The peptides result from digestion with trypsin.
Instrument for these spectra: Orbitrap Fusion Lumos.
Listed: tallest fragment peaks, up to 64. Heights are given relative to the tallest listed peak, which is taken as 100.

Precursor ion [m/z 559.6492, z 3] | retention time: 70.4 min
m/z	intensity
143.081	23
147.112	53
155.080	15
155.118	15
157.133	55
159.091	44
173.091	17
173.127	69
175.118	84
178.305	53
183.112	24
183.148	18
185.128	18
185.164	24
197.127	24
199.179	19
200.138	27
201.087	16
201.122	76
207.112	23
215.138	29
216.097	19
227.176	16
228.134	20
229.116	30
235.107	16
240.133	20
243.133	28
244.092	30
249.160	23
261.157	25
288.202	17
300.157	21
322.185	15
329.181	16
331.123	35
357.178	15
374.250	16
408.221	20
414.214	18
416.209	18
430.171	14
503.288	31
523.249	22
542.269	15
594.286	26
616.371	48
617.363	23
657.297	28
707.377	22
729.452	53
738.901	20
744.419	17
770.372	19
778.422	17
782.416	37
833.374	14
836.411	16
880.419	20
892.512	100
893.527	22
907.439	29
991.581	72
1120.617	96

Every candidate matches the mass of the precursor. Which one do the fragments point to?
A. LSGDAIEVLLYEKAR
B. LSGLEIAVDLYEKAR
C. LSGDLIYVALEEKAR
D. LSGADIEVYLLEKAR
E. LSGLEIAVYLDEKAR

D, sequence LSGADIEVYLLEKAR. For the b and y ions, the match counts are 10 for A, 6 for B, 6 for C, 13 for D and 6 for E.

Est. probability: 99%
Assigned peaks:
173.127: a2
175.118: y1
183.112: b2-H2O
199.179: internal LL-CO
200.138: internal KA
201.122: b2
215.138: internal IE-CO
216.097: internal SGA
227.176: internal LL
229.116: internal DI
240.133: b3-H2O
243.133: internal IE
244.092: internal GAD
329.181: b4
331.123: internal SGAD
374.250: y3
503.288: y4
616.371: y5
617.363: y10^2
707.377: b13-H2O^2
729.452: y6
738.901: y13^2
782.416: y14^2
892.512: y7
991.581: y8
1120.617: y9
Probable second peptide in the scan: NLWNEIAELADFNK (3+), giving y1 147.112, b2 228.134, y3 408.221, y4 523.249, y5 594.286, b5 657.297, b6 770.372, y7 836.411, y8 907.439